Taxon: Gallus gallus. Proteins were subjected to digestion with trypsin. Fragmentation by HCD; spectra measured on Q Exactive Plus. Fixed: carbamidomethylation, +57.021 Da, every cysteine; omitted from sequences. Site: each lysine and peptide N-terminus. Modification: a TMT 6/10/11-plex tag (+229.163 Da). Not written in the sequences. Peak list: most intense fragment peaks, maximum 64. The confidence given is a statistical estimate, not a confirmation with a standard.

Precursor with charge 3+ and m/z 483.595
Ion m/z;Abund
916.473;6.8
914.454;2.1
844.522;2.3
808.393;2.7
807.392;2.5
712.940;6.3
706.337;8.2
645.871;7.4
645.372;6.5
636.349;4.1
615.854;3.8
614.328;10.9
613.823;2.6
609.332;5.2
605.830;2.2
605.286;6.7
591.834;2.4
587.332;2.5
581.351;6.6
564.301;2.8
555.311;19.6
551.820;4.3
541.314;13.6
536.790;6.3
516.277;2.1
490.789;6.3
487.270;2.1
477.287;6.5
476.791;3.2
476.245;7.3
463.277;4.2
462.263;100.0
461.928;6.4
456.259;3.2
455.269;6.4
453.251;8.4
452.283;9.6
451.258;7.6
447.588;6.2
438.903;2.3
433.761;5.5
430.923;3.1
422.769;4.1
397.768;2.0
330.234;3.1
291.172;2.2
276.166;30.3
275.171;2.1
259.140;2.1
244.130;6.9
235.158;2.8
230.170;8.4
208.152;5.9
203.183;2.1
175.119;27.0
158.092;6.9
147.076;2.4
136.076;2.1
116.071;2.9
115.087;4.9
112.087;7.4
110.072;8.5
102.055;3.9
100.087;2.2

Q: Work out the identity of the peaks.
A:
ion	m/z
y1	175.119
y2	276.166
y4	476.245
y5	605.286
y6	706.337
y8	916.473
y9++	536.790
b6++	487.270
y1-NH3	158.092
y2-NH3	259.140
b2-NH3	516.277
precursor-CH4SO+++	462.263
Imm-E	102.055
Imm-R-NH3	112.087
intact tag	230.170

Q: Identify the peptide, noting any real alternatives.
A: M[Oxidation]RPLTEAETR, firm, 99%

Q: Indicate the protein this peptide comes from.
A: 60S ribosome subunit biogenesis protein NIP7 homolog (NIP7, E1C494), residues 1 to 10.

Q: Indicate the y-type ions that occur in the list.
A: y1, y2, y4, y5, y6, y8 and y9.

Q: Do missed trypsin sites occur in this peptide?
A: No missed cleavages.